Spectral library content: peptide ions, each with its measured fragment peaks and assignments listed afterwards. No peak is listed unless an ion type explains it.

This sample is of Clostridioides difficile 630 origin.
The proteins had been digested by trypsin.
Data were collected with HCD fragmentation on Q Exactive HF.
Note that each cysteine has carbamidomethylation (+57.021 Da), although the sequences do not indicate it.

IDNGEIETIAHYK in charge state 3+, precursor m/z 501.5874
102.056	423	imm. E
110.072	350	imm. H
129.103	370	y1-H2O+
130.086	177	y1-NH3+
136.076	68	imm. Y
147.113	278	y1+
172.072	272	internal-NG
187.072	74	internal-GE
187.144	182	internal-TI-CO
197.128	62	internal-TI-H2O
201.124	355	a2+
209.104	280	internal-AH
215.139	213	internal-TI
229.118	371	b2+
230.078	438	internal-DN
243.133	200	internal-EI
287.099	235	internal-DNG
300.154	91	internal-GEI
310.177	464	y2+
322.188	181	internal-IAH
372.168	215	internal-AHY
416.139	410	internal-DNGE
423.235	171	internal-TIAH
447.236	703	y3+
512.201	212	b5-NH3+
518.272	855	y4+
529.226	207	b5+
631.356	403	y5+
732.405	791	y6+
843.436	434	y7-H2O+
861.448	999	y7+
974.532	593	y8+
1103.568	153	y9+
1160.597	156	y10+
Probability: 99%

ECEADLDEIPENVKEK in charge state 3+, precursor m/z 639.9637
102.055	160	a1+
129.103	194	y1-H2O+
130.086	50	y1-NH3+
147.113	86	y1+
201.124	76	internal-DL-CO
217.082	52	internal-DE-CO
227.104	68	internal-PE
229.118	76	internal-DL
245.077	169	internal-DE
272.070	265	b2-H2O+
290.080	73	b2+
298.103	58	internal-EAD-H2O
316.115	64	internal-EAD
341.148	119	internal-PEN
344.144	62	internal-DLD
358.161	114	internal-LDE
401.112	151	b3-H2O+
404.254	81	y3+
422.234	320	y7++
440.214	124	internal-PENV
472.151	81	b4-H2O+
473.186	52	internal-DLDE
568.309	54	internal-PENVK
587.177	122	b5-H2O+
605.190	65	b5+
617.363	76	y5+
697.352	74	internal-PENVKE
746.402	71	y6+
833.301	46	b7+
843.458	999	y7+
956.556	67	y8+
962.338	55	b8+
1200.601	45	y10+
Probability: 99%